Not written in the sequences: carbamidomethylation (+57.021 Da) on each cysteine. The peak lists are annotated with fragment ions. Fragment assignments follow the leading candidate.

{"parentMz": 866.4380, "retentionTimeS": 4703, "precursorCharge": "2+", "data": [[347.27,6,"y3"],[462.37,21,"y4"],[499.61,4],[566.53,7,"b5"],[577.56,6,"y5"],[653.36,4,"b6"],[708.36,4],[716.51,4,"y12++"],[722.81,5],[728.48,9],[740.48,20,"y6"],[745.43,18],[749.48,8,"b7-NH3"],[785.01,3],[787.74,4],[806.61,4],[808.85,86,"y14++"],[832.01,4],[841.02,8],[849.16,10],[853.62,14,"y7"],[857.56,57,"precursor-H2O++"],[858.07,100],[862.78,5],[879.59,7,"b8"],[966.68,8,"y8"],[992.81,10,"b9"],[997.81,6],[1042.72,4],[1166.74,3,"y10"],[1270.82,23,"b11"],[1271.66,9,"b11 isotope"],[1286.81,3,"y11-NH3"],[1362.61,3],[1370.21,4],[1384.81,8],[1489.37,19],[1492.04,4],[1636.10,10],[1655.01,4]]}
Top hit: DKGQHSLIIYDDLSK
Probability correct: 0.99
Formula: C76H122N20O26
Monoisotopic mass: 1730.8839 Da
Error: -13.0 ppm
Backbone bonds with an ion: 10 of 14
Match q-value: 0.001
Protein: ATP synthase subunit alpha (atpA, A0A975GEX2)
Protein's organism: Desulfonema limicola
Observed mass: 1730.861 Da
Stretches of unproven order: K2-G3, Q4-H5, L13-K15

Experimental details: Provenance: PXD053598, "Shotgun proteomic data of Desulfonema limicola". Organism(s): Desulfonema limicola str. Jadebusen. Protease used: trypsin. Instrument for these spectra: Bruker Daltonics amaZon series. MS2 resolution: low (0.5 m/z tolerance).